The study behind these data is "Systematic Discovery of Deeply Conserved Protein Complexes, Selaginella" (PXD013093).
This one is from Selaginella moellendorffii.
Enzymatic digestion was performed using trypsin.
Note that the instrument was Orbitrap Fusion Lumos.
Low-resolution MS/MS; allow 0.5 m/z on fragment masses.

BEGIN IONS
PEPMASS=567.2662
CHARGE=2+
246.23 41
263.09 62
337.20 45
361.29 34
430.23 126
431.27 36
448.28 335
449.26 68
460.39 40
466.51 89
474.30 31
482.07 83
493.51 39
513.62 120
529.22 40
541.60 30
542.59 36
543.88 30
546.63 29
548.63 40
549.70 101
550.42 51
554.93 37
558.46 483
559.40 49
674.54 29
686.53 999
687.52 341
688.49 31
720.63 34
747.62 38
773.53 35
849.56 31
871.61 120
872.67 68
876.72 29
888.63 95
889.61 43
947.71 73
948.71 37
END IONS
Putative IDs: {"FDGQPEVDAR": 0.99}
Molecular formula: C48H72N14O18
Mass error: +2.6 ppm
Bonds covered: 5 of 9
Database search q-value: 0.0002
Fragment assignments: 246.23 y2, 263.09 b2, 361.29 y3, 430.23 b4-H2O, 448.28 b4, 449.26 b4 isotope, 460.39 y4, 558.46 parent-H2O++, 674.54 b6, 686.53 y6, 687.52 y6 isotope, 773.53 b7, 871.61 y8, 872.67 y8 isotope, 888.63 b8, 889.61 b8 isotope